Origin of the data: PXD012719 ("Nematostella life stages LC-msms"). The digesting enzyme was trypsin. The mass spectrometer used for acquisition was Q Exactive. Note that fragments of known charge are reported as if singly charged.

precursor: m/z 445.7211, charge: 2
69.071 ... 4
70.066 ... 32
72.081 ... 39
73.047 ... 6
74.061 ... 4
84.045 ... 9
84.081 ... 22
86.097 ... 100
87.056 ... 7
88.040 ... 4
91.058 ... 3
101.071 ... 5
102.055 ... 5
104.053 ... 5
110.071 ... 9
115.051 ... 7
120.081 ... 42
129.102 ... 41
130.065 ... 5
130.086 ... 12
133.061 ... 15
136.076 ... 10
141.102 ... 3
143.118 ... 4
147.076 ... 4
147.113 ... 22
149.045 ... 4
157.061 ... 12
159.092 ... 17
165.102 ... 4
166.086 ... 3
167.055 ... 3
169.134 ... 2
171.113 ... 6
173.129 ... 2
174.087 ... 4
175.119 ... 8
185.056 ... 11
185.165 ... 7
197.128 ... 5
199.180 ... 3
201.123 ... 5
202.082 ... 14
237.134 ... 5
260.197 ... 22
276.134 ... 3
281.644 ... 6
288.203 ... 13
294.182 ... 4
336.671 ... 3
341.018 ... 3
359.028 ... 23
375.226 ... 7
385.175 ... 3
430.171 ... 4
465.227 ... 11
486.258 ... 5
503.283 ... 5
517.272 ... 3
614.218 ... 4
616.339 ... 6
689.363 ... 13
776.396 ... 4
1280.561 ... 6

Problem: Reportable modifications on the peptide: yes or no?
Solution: No.

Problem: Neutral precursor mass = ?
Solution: Computed: 889.428 Da. Method: (m/z − 1.00728) × 2.

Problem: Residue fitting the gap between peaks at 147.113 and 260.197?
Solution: Measured gap 113.084 versus residue mass 113.084: a match to leucine or isoleucine (L/I).

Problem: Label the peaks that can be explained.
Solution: 147.11 (y1), 260.20 (y2), 375.23 (y3), 503.28 (y4), 689.36 (y5), 202.08 (b2), 129.10 (y1-H2O), 130.09 (y1-NH3), 486.26 (y4-NH3), 336.67 (y5-NH3²⁺), 185.06 (b2-NH3), 614.22 (b5-NH3), 174.09 (a2), 430.17 (internal-WQD), 84.05 (immonium Q-NH3), 84.08 (immonium K-NH3), 86.10 (immonium L/I), 87.06 (immonium N), 88.04 (immonium D), 101.07 (immonium Q), 159.09 (immonium W)

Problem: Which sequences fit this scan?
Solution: SNWQDLK (high)

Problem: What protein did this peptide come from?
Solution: RRM domain-containing protein (NEMVEDRAFT_v1g230980, A7SV28), residues 118 to 124.

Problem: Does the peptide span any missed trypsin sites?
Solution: There are none.

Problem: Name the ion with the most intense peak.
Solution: Peak at m/z 86.097, assigned immonium L/I: the immonium ion of leucine or isoleucine.

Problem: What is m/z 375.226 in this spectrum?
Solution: The peak at m/z 375.226 comes from y3, that is, the last 3 residues (DLK), charge 1+.